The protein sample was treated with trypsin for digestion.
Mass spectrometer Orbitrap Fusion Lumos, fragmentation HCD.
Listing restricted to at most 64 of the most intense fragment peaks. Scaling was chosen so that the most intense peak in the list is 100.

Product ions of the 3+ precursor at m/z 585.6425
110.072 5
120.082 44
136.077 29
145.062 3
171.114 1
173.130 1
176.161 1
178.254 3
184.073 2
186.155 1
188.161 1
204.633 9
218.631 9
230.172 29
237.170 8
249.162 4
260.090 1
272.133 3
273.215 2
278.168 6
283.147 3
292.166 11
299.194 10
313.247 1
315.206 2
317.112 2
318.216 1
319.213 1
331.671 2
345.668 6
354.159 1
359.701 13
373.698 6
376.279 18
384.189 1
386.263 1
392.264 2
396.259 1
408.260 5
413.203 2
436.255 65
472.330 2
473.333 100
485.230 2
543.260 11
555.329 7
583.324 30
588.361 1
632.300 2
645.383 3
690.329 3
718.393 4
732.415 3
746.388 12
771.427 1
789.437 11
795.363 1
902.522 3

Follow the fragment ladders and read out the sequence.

For the precursor at m/z 585.6425 in charge state 3+, the neutral mass is 1753.906 Da.

Here is the y series, read from the C-terminus and starting from water plus a proton (19.018):
y1 376.279: +357.261 = K(+229.16)
y2 473.333: +97.054 = P
y3 588.361: +115.028 = D
y4 645.383: +57.022 = G
y5 732.415: +87.032 = S
y6 789.437: +57.022 = G
y7 902.522: +113.085 = L/I
Gap between the last y ion and the whole peptide (MH+): 852.39 = residues left unassigned

b series | from N-terminus | start H+ (1.007):
b? 543.260: +542.253 = residues left unassigned
b? 690.329: +147.069 = F

Between the cleavages of b 690.329 and y 902.522, by the precursor mass: 163.07 = Y

Putting the steps together: (542.253 Da)FYLGSGDPK[+229.1629]. This is not a full sequence. I and L are not distinguished.

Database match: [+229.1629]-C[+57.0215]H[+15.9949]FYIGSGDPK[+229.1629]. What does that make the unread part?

[+229.1629]-C[+57.0215]H[+15.9949] accounts for the 542.253 gap (calc. 542.247).
The peptide's calculated mass is 1753.886 Da.

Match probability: 0.90
Fragment ions: 376.279 [y1] | 473.333 [y2] | 237.170 [y2^2] | 588.361 [y3] | 645.383 [y4] | 732.415 [y5] | 789.437 [y6] | 902.522 [y7] | 543.260 [b2] | 272.133 [b2^2] | 690.329 [b3] | 345.668 [b3^2] | 771.427 [y6-H2O] | 145.062 [int. GS] | 171.114 [int. IG] | 260.090 [int. SGD] | 317.112 [int. GSGD] | 110.072 [imm H] | 120.082 [imm F] | 136.077 [imm Y] | 230.172 [whole tag]